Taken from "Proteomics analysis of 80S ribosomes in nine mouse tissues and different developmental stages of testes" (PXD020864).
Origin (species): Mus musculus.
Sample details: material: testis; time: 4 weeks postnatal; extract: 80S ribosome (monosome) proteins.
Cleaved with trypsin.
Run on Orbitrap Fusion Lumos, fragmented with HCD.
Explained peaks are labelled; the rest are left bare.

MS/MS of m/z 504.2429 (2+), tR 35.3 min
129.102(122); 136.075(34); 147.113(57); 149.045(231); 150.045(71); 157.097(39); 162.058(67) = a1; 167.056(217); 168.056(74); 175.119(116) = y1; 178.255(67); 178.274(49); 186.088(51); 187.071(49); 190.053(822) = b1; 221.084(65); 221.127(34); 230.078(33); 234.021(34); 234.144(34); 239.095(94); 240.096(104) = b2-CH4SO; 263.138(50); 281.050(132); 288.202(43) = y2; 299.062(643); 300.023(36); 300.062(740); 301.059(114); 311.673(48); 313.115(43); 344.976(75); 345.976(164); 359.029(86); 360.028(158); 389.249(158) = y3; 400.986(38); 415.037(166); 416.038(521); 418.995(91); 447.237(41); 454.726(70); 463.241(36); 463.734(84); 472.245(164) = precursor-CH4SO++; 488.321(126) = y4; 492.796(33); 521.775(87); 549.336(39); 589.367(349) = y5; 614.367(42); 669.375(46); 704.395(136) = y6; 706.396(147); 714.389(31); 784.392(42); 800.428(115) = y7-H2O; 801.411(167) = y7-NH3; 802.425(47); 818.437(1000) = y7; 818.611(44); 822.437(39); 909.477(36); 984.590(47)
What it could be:
#1 [Acetyl]-M[Oxidation]NDTVTIR | fairly high, 90%
#2 [Acetyl]-M[Oxidation]NDTVTLR | very low, 10%
These differ only by I and L, which have the same mass.
Formula: C40H70N12O16S; Precursor mass error: -4.1 ppm; Explained intensity: 39%; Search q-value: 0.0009